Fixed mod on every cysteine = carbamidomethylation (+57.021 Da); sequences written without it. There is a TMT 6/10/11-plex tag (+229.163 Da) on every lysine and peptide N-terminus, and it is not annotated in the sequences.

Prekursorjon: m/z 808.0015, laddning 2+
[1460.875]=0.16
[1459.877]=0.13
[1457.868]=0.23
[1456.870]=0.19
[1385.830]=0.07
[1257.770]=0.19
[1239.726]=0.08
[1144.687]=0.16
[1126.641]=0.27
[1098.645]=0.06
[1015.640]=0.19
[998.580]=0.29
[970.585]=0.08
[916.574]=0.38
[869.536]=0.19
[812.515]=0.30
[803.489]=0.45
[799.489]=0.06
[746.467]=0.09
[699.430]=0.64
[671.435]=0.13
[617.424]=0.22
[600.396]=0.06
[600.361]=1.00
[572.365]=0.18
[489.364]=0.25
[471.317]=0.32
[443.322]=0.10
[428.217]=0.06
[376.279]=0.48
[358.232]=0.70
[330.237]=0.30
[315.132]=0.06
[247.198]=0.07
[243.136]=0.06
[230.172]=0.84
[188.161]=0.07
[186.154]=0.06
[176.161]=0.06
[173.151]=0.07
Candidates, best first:
  QLEVLGEQIK: 0.99
Theoretical neutral mass: 1613.9758 Da | Precursor mass error: +7.8 ppm | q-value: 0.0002 | Species: Desulfitobacterium hafniense | Observed mass: 1613.988 Da
Fragment annotation: 230.172 = tag ion, 243.136 = internal LE, 315.132 = internal GEQ, 330.237 = a1, 358.232 = b1, 376.279 = y1, 428.217 = internal LGEQ, 443.322 = a2, 471.317 = b2, 489.364 = y2, 572.365 = a3, 600.361 = b3, 600.396 = y3-NH3, 617.424 = y3, 671.435 = a4, 699.430 = b4, 746.467 = y4, 799.489 = prec-NH3(2+), 803.489 = y5, 812.515 = b5, 869.536 = b6, 916.574 = y6, 970.585 = a7, 998.580 = b7, 1015.640 = y7, 1098.645 = a8, 1126.641 = b8, 1144.687 = y8, 1239.726 = b9, 1257.770 = y9

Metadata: The sample derives from Desulfitobacterium hafniense DCB-2. Recorded for this sample: strain: DCB-2; material: cells; extract: OFF-Gel peptide fraction; fraction: 02. Digestion of the proteins employed trypsin. Mass spectrometer Orbitrap Fusion Lumos, fragmentation HCD.